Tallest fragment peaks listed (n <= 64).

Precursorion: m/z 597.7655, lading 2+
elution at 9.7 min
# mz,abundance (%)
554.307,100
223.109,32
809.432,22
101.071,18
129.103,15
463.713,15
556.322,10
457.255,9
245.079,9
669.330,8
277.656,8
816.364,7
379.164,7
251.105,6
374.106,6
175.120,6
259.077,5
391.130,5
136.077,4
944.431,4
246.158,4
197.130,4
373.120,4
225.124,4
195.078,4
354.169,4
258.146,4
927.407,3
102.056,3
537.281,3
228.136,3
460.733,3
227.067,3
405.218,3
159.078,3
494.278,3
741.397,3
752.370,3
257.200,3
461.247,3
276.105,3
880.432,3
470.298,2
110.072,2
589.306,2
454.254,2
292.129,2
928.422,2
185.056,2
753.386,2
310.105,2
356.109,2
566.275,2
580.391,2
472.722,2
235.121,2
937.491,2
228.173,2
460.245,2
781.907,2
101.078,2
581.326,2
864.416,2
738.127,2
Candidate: SYQM[Oxidation]DPPNAR (confidence 99%)
Intensity explained: 61%
Cleavages seen: 7 of 9
Fragment annotation: 554.307 y(5), 223.109 a(2), 101.071 imm. Q, 463.713 y(8)-18^2+, 457.255 y(4), 669.330 y(6), 277.656 y(5)^2+, 816.364 y(7), 379.164 b(3), 251.105 b(2), 175.120 y(1), 391.130 QM[Oxidation]D internal, 136.077 imm. Y, 944.431 y(8), 246.158 y(2), 927.407 y(8)-17, 537.281 y(5)-17, 752.370 y(7)-64, 276.105 QM[Oxidation] internal, 880.432 y(8)-64, 292.129 YQ internal, 472.722 y(8)^2+

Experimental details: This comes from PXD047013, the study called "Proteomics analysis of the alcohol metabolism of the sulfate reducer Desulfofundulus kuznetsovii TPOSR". Species: Desulfofundulus sp. TPOSR. Experimental condition: strain: TPOSR (DSM 110707); genome: GCF_011393055.1; material: cells; treatment: lactate (20 mM) as electron donor; time: mid-exponential phase. Digestion enzyme: trypsin. Fragment spectra were generated by HCD and measured on Orbitrap Exploris 480.